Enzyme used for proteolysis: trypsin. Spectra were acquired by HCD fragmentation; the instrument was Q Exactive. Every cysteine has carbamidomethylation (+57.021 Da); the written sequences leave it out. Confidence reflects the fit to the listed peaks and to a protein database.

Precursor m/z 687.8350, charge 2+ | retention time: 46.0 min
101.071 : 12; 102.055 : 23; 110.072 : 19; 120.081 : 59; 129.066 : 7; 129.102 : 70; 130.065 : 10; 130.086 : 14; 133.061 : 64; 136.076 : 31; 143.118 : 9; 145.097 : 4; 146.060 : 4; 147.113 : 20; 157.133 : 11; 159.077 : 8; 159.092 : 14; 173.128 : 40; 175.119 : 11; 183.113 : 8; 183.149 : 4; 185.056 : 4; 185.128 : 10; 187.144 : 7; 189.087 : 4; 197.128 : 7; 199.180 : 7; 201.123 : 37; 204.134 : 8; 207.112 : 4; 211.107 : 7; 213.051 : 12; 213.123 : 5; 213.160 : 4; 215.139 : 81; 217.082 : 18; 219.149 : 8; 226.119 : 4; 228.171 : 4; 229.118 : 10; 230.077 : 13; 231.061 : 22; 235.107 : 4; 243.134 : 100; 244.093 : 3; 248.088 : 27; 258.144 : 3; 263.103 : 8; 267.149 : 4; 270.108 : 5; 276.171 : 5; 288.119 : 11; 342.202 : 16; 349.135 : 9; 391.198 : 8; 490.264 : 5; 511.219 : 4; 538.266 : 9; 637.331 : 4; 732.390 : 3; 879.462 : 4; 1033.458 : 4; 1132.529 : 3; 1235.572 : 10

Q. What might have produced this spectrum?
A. LEVFKN(deam)FFTDN
Conf.: 90%

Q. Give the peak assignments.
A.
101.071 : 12 [n/a]; 102.055 : 23 [imm. E]; 110.072 : 19 [n/a]; 120.081 : 59 [imm. F]; 129.066 : 7 [n/a]; 129.102 : 70 [n/a]; 130.065 : 10 [n/a]; 130.086 : 14 [n/a]; 133.061 : 64 [y1]; 136.076 : 31 [n/a]; 143.118 : 9 [n/a]; 145.097 : 4 [n/a]; 146.060 : 4 [n/a]; 147.113 : 20 [n/a]; 157.133 : 11 [n/a]; 159.077 : 8 [n/a]; 159.092 : 14 [n/a]; 173.128 : 40 [n/a]; 175.119 : 11 [n/a]; 183.113 : 8 [n/a]; 183.149 : 4 [n/a]; 185.056 : 4 [n/a]; 185.128 : 10 [n/a]; 187.144 : 7 [n/a]; 189.087 : 4 [internal TD-CO]; 197.128 : 7 [n/a]; 199.180 : 7 [n/a]; 201.123 : 37 [internal EV-CO]; 204.134 : 8 [n/a]; 207.112 : 4 [n/a]; 211.107 : 7 [internal EV-H2O]; 213.051 : 12 [n/a]; 213.123 : 5 [n/a]; 213.160 : 4 [n/a]; 215.139 : 81 [a2]; 217.082 : 18 [internal TD]; 219.149 : 8 [n/a]; 226.119 : 4 [n/a]; 228.171 : 4 [n/a]; 229.118 : 10 [internal EV]; 230.077 : 13 [y2-H2O]; 231.061 : 22 [y2-NH3]; 235.107 : 4 [internal N(deam)F-CO]; 243.134 : 100 [b2]; 244.093 : 3 [n/a]; 248.088 : 27 [y2]; 258.144 : 3 [n/a]; 263.103 : 8 [internal N(deam)F]; 267.149 : 4 [n/a]; 270.108 : 5 [n/a]; 276.171 : 5 [internal FK]; 288.119 : 11 [n/a]; 342.202 : 16 [b3]; 349.135 : 9 [y3]; 391.198 : 8 [internal FKN(deam)]; 490.264 : 5 [internal VFKN(deam)]; 511.219 : 4 [internal N(deam)FFT]; 538.266 : 9 [internal FKN(deam)F]; 637.331 : 4 [n/a]; 732.390 : 3 [b6]; 879.462 : 4 [b7]; 1033.458 : 4 [y8]; 1132.529 : 3 [y9]; 1235.572 : 10 [n/a]

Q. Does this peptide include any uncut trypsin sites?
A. It contains 1, located after K5.

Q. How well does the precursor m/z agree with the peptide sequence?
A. With a calculated m/z of 687.8324, the error comes to +3.7 ppm.